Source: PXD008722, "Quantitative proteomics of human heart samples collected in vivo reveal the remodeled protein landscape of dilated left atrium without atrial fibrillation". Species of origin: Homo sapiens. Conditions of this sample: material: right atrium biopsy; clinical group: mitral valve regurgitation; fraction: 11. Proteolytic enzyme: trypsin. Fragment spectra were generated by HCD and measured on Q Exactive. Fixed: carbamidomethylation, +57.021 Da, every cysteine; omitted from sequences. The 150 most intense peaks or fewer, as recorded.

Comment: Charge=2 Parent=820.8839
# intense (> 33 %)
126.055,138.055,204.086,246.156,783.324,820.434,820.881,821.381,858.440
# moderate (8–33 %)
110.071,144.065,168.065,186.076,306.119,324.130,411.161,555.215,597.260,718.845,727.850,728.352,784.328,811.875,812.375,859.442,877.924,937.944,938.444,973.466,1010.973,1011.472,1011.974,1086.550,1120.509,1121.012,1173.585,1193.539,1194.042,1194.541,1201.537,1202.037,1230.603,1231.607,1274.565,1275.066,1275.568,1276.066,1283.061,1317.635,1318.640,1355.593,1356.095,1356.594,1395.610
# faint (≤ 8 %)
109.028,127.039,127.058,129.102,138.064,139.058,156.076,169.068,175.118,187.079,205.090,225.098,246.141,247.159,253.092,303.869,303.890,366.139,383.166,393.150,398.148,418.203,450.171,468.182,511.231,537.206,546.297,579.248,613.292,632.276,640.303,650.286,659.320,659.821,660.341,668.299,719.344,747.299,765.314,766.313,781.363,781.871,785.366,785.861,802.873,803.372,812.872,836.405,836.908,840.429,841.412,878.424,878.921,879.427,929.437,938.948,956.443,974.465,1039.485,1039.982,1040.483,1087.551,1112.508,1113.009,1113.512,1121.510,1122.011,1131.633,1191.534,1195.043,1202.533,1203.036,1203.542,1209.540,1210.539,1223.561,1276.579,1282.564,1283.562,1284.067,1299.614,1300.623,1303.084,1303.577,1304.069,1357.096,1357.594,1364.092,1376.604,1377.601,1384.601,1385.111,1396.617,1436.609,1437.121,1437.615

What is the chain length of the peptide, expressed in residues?
16 residues.

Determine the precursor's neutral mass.
Multiplying (m/z − 1.00728) by 2 gives a neutral mass of 1639.753 Da.

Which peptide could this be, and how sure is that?
1) ADHSGSLDPTNKGDAR - 99%

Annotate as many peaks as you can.
  110.07 imm H
  175.12 y1+
  225.10 internal-HS
  246.16 y2+
  247.16 y2+ isotope
  253.09 internal-DH
  306.12 b3-H2O+
  324.13 b3+
  383.17 a4+
  393.15 b4-H2O+
  411.16 b4+
  418.20 y4+
  450.17 b5-H2O+
  468.18 b5+
  537.21 b6-H2O+
  546.30 y5+
  555.22 b6+
  613.29 internal-PTNKGD
  632.28 b13-NH3++
  640.30 a7+
  650.29 b7-H2O+
  659.32 y13++
  659.82 y13++ isotope
  660.34 y6+
  668.30 b7+
  718.85 y14-H2O++
  719.34 y14-H2O++ isotope
  727.85 y14++
  728.35 y14++ isotope
  765.31 b8-H2O+
  766.31 b8-H2O+ isotope
  783.32 b8+
  784.33 b8+ isotope
  785.37 y15++
  785.86 y15++ isotope
  811.88 precursor-H2O++
  812.38 precursor-H2O++ isotope
  812.87 precursor-H2O++ 2nd isotope
  820.88 precursor++
  821.38 precursor++ isotope
  840.43 y8-H2O+
  841.41 y8-NH3+
  858.44 y8+
  859.44 y8+ isotope
  956.44 y9-NH3+
  973.47 y9+
  974.47 y9+ isotope
  1086.55 y10+
  1087.55 y10+ isotope
  1173.59 y11+
  1223.56 b12+
  1230.60 y12+
  1231.61 y12+ isotope
  1299.61 y13-H2O+
  1300.62 y13-H2O+ isotope
  1317.64 y13+
  1318.64 y13+ isotope
  1377.60 b14-H2O+
  1395.61 b14+
  1396.62 b14+ isotope

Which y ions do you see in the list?
y1, y2, y4, y5, y6, y8, y9, y10, y11, y12, y13, y14 and y15.